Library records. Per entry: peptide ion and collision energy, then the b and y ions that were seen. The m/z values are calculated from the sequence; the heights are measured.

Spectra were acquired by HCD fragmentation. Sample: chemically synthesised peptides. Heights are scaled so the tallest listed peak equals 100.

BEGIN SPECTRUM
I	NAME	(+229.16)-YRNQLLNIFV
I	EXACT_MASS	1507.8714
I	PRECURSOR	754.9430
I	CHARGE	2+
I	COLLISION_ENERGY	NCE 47
mass | rel. int. | assignment
----- | ----- | -----
118.086 | 8 | y_1
265.155 | 35 | y_2
393.234 | 29 | b_1
452.764 | 98 | b_5++
509.306 | 64 | b_6++
549.335 | 21 | b_2
566.327 | 100 | b_7++
663.378 | 48 | b_3
791.436 | 39 | b_4
904.520 | 39 | b_5
1017.604 | 14 | b_6
1131.647 | 52 | b_7
END SPECTRUM

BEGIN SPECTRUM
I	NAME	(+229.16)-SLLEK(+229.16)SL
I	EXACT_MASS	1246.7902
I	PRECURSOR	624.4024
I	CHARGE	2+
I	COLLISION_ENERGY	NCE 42
mass | rel. int. | assignment
----- | ----- | -----
317.202 | 94 | b_1
430.286 | 100 | b_2
543.370 | 75 | b_3
558.855 | 16 | b_6++
576.392 | 59 | y_3
672.413 | 81 | b_4
705.434 | 48 | y_4
818.518 | 39 | y_5
931.603 | 27 | y_6
END SPECTRUM

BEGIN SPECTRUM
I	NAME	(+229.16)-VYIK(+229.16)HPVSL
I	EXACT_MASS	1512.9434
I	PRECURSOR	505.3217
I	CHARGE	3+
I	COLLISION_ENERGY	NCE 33
mass | rel. int. | assignment
----- | ----- | -----
110.071 | 7 | imm H
219.134 | 4 | y_2
329.239 | 2 | b_1
415.255 | 10 | y_4
481.826 | 39 | b_4++
492.302 | 2 | b_2
550.355 | 100 | b_5++
648.416 | 1 | b_7++
END SPECTRUM

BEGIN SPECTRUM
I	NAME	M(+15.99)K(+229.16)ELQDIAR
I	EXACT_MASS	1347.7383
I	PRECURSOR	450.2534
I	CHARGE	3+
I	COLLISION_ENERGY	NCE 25
mass | rel. int. | assignment
----- | ----- | -----
175.119 | 17 | y_1
246.156 | 12 | y_2
253.154 | 18 | b_2++
301.666 | 5 | y_5++
317.675 | 87 | b_3++
358.208 | 5 | y_6++
359.240 | 19 | y_3
374.217 | 16 | b_4++
438.247 | 9 | b_5++
474.267 | 60 | y_4
495.760 | 4 | b_6++
505.301 | 38 | b_2
601.359 | 9 | y_8++
602.326 | 100 | y_5
634.343 | 27 | b_3
715.410 | 31 | y_6
747.427 | 8 | b_4
844.452 | 17 | y_7
END SPECTRUM

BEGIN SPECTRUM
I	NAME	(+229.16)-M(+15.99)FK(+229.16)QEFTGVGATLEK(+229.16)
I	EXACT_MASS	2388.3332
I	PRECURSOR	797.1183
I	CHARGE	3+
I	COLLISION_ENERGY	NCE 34
mass | rel. int. | assignment
----- | ----- | -----
376.276 | 75 | y_1
377.206 | 7 | b_1
505.318 | 63 | y_2
569.820 | 27 | b_5++
618.402 | 39 | y_3
643.354 | 24 | b_6++
690.882 | 36 | y_11++
693.878 | 19 | b_7++
719.450 | 49 | y_4
722.389 | 34 | b_8++
771.923 | 36 | b_9++
790.487 | 32 | y_5
800.434 | 20 | b_10++
835.952 | 15 | b_11++
847.509 | 100 | y_6
886.476 | 7 | b_12++
933.540 | 5 | y_13++
946.577 | 12 | y_7
1003.599 | 34 | y_8
1007.075 | 17 | y_14++
1104.646 | 17 | y_9
1251.715 | 8 | y_10
1380.757 | 5 | y_11
END SPECTRUM

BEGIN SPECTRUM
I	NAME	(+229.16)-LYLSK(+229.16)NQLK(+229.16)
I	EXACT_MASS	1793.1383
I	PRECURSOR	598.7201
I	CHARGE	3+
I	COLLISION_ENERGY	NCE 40
mass | rel. int. | assignment
----- | ----- | -----
343.254 | 100 | b_1
376.276 | 89 | y_1
489.360 | 38 | y_2
506.318 | 71 | b_2
532.349 | 12 | b_5++
544.863 | 9 | y_5++
588.379 | 37 | y_6++
589.371 | 23 | b_6++
617.418 | 24 | y_3
619.402 | 38 | b_3
644.921 | 38 | y_7++
653.400 | 35 | b_7++
706.434 | 15 | b_4
709.942 | 16 | b_8++
726.453 | 57 | y_8++
731.461 | 39 | y_4
1175.751 | 6 | y_6
END SPECTRUM

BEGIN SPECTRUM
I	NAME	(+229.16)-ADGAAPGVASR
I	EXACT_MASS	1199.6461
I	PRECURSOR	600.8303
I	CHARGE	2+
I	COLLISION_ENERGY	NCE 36
mass | rel. int. | assignment
----- | ----- | -----
175.119 | 46 | y_1
262.151 | 4 | y_2
301.207 | 20 | b_1
416.234 | 52 | b_2
544.293 | 29 | b_4
586.331 | 27 | y_6
615.330 | 86 | b_5
657.368 | 14 | y_7
769.404 | 41 | b_7
785.426 | 100 | y_9
868.473 | 19 | b_8
900.453 | 24 | y_10
939.510 | 16 | b_9
1026.542 | 17 | b_10
END SPECTRUM